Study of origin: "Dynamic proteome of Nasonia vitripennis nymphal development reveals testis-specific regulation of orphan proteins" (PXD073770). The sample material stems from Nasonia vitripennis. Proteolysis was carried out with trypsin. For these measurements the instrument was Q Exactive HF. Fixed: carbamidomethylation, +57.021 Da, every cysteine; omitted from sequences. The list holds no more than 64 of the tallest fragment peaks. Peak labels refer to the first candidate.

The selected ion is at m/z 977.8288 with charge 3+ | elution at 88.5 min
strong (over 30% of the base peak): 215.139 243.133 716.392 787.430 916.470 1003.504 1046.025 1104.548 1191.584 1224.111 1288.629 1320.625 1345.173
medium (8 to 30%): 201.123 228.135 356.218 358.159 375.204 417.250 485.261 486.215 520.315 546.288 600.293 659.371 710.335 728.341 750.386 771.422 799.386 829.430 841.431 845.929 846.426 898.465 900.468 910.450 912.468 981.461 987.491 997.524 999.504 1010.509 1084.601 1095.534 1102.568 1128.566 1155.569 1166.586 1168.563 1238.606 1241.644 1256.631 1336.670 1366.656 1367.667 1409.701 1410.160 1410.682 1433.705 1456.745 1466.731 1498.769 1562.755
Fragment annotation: [(201.12, "internal SL"), (215.14, "a2"), (243.13, "b2"), (356.22, "b3"), (358.16, "internal LED"), (417.25, "y3"), (485.26, "b4"), (486.22, "internal LEDQ"), (546.29, "y4"), (600.29, "b5"), (659.37, "y5"), (710.34, "b6-18"), (716.39, "y6"), (728.34, "b6"), (787.43, "y7"), (841.43, "b7"), (845.93, "y15(2+)"), (846.43, "y15(2+) isotope"), (898.47, "y8-18"), (910.45, "y16(2+)"), (912.47, "b8"), (916.47, "y8"), (999.50, "b9"), (1003.50, "y9"), (1010.51, "y18(2+)"), (1046.03, "y19(2+)"), (1102.57, "y20(2+)"), (1104.55, "y10"), (1166.59, "y21(2+)"), (1191.58, "y11"), (1224.11, "y22(2+)"), (1288.63, "y23(2+)"), (1320.63, "y12"), (1336.67, "y24-17(2+)"), (1345.17, "y24(2+)"), (1409.70, "y25(2+)"), (1433.71, "y13"), (1498.77, "b13"), (1562.76, "y14")]
Sequence: IELEDQIASLEKELESTSEAGLELER
Match confidence: firm, 99%
PTMs: none | Theoretical neutral mass: 2930.4608 Da | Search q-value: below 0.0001